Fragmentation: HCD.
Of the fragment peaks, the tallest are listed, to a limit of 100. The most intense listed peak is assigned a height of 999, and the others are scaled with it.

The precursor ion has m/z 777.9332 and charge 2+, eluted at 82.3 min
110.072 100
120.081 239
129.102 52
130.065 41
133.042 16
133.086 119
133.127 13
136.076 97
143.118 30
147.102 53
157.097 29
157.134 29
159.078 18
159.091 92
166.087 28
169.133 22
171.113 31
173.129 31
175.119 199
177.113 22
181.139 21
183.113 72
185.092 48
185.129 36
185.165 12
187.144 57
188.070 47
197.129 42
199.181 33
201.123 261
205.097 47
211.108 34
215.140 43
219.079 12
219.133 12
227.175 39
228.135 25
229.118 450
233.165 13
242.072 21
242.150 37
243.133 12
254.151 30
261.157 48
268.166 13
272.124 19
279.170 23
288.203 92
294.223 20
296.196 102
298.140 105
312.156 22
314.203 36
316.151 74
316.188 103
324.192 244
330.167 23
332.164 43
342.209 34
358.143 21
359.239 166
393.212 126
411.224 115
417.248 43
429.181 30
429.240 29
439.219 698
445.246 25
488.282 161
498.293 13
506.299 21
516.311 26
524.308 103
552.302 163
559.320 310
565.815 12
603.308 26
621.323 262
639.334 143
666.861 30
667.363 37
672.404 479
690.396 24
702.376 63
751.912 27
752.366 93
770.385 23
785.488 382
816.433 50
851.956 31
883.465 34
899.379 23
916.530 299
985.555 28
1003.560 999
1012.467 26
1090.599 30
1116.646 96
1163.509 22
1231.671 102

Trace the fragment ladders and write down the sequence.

Neutral precursor mass: 1553.852 Da, from m/z 777.9332 at charge 2+.

The y ions, taken from the C-terminus, build up from water plus a proton (19.018):
y1 175.119: +156.101 = R
y2 288.203: +113.084 = L/I
y3 359.239: +71.036 = A
y4 488.282: +129.043 = E
y5 559.320: +71.038 = A
y6 672.404: +113.084 = L/I
y7 785.488: +113.084 = L/I
y8 916.530: +131.042 = M
y9 1003.560: +87.030 = S
y10 1116.646: +113.086 = L/I
y11 1231.671: +115.025 = D
Last y ion to MH+: 323.19 = a gap of unknown composition

b series, N-terminal residue first, counted from a proton (1.007):
b ion 211.108: +210.101 = a gap of unknown composition
b ion 324.192: +113.084 = L/I
b ion 439.219: +115.027 = D
b ion 552.302: +113.083 = L/I
b ion 639.334: +87.032 = S
b ion 883.465: +244.131 = tentatively F + P, or L/I + M, order unknown

Partial sequence: [gap 210.101]LDLSMLLAEALR. Leu and Ile weigh the same, so both are written L.

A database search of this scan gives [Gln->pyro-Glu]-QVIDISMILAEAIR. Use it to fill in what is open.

210.101 = [Gln->pyro-Glu]-QV (calculated 210.100)
The whole peptide comes to 1553.849 Da, against 1553.852 measured.

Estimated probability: 99%
Peak labels: [(175.119, "y1+ +R"), (288.203, "y2+ +I"), (359.239, "y3+ +A"), (488.282, "y4+ +E"), (559.320, "y5+ +A"), (672.404, "y6+ +L"), (785.488, "y7+ +I"), (916.530, "y8+ +M"), (1003.560, "y9+ +S"), (1116.646, "y10+ +I"), (1231.671, "y11+ +D"), (211.108, "b2+ +[Gln->pyro-Glu]-QV"), (324.192, "b3+ +I"), (439.219, "b4+ +D"), (552.302, "b5+ +I"), (639.334, "b6+ +S"), (883.465, "b8+ +MI"), (985.555, "y9-H2O+"), (621.323, "b6-H2O+"), (752.366, "b7-H2O+"), (183.113, "a2+"), (296.196, "a3+"), (411.224, "a4+"), (524.308, "a5+"), (157.134, "int LA-CO"), (173.129, "int IS-CO"), (185.129, "int LA"), (199.181, "int IL-CO"), (201.123, "int IS"), (219.079, "int SM"), (227.175, "int IL"), (229.118, "int ID"), (272.124, "int AEA"), (298.140, "int DIS-H2O"), (316.151, "int DIS"), (332.164, "int ISM"), (445.246, "int ISMI")]